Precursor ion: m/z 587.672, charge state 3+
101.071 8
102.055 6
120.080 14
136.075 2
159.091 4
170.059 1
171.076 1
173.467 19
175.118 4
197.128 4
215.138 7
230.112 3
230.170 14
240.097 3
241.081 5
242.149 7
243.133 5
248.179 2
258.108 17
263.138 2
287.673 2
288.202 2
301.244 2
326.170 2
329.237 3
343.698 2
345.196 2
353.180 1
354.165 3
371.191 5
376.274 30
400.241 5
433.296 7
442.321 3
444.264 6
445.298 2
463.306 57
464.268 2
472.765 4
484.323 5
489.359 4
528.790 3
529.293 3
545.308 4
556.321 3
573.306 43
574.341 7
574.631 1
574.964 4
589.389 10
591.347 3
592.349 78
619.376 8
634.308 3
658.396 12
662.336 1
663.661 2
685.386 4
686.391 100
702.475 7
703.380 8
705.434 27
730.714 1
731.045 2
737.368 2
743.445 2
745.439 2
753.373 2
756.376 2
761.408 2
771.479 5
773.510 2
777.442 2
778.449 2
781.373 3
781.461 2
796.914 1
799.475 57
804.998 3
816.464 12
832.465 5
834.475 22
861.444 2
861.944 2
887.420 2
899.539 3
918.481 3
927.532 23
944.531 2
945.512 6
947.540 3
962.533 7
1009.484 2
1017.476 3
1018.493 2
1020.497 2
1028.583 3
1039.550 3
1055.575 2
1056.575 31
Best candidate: (tmt)-VDEIIQEIESK(tmt) [near certain]
Mods: a TMT 6/10/11-plex tag on the N-terminus and a TMT 6/10/11-plex tag on K11; Calculated monoisotopic mass: 1759.9973 Da; Protein: Zinc finger domain-containing protein (CTHT_0071740, G0SFQ6); Protein positions: 1122-1132; Taxon: Chaetomium thermophilum; Observed mass: 1759.994 Da
Assignments:
101.071 Q immonium
102.055 E immonium
215.138 int EI-CO
230.112 int QE-CO
230.170 whole tag
240.097 int QE-H2O
242.149 int IQ
243.133 int EI
258.108 int QE
287.673 y3-H2O++
301.244 a1
329.237 b1
353.180 int IQE-H2O
371.191 int IQE
376.274 y1
444.264 b2
445.298 y2-H2O
463.306 y2
472.765 y6-H2O++
545.308 a3
573.306 b3
574.341 y3-H2O
592.349 y3
658.396 a4
686.391 b4
705.434 y4
771.479 a5
781.461 b5-H2O
799.475 b5
816.464 y5-H2O
834.475 y5
899.539 a6
927.532 b6
944.531 y6-H2O
945.512 y6-NH3
962.533 y6
1028.583 a7
1039.550 b7-NH3
1056.575 b7

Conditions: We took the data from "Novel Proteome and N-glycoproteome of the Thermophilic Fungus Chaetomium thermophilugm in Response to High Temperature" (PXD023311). Source species: Thermochaetoides thermophila. Experimental condition: strain: CGMCC 3.17990; material: mycelium; medium: CCM medium; time: 3 days growth; temperature: 30, 50 and 55 °C mixed in one TMT set; fraction: 9. Digestion enzyme: trypsin. Spectra from Q Exactive Plus, fragmentation method HCD.